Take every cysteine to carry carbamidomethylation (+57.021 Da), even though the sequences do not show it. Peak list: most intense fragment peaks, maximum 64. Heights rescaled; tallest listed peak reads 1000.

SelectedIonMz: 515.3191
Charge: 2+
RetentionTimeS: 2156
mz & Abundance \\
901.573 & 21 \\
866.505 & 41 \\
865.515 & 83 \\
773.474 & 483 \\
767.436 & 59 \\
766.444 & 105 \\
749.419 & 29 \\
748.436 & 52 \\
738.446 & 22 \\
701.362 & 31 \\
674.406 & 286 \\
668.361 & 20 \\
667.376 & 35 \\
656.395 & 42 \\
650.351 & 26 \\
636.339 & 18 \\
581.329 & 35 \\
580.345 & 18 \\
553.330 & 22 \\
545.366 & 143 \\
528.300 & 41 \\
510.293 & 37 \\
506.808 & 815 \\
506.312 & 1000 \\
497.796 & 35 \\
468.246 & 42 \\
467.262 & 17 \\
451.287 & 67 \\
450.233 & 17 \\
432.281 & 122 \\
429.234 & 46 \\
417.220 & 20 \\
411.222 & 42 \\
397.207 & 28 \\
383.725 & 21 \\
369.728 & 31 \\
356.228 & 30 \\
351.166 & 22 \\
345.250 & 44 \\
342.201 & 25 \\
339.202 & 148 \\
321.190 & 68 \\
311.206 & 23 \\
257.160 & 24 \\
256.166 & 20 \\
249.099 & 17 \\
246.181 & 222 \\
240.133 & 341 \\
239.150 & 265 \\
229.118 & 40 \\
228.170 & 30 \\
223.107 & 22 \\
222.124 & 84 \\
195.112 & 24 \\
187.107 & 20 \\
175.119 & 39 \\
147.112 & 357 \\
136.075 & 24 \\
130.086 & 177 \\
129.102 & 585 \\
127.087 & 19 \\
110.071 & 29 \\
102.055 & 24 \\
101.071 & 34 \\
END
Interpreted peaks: [(101.07, "a1"), (102.06, "immonium E"), (129.10, "y1-18"), (130.09, "y1-17"), (147.11, "y1"), (187.11, "internal-SV"), (228.17, "y2-18"), (229.12, "internal-VE"), (239.15, "b2-18"), (240.13, "b2-17"), (246.18, "y2"), (257.16, "b2"), (339.20, "b3-17"), (342.20, "internal-VEL"), (345.25, "y3"), (356.23, "b3"), (383.73, "b7-18^2+"), (429.23, "internal-VELS"), (432.28, "y4"), (451.29, "y8^2+"), (467.26, "b4-18"), (468.25, "b4-17"), (506.31, "precursor-18^2+"), (506.81, "precursor-17^2+"), (545.37, "y5"), (580.35, "b5-18"), (581.33, "b5-17"), (656.40, "y6-18"), (667.38, "b6-18"), (668.36, "b6-17"), (674.41, "y6"), (766.44, "b7-18"), (773.47, "y7"), (865.52, "b8-18"), (901.57, "y8")]
Match: QKVELSVVK
ID confidence: confident
Bond coverage: 8 of 8 | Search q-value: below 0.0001 | Measured neutral mass: 1028.624 Da | Residues the ladder does not order: none

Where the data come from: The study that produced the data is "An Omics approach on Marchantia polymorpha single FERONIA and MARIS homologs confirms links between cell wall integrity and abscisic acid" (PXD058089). Species sampled: Marchantia polymorpha. Recorded for this sample: run type: fraction series; material: thallus with rhizoids; pooled conditions: Tak-1, Tak-2, Mpfer-1, Mpmri-1; extract: strong cation exchange fractionation; fraction: SCX fraction 8. Proteolysis was carried out with trypsin. Acquisition details: instrument Q Exactive Plus, fragmentation HCD.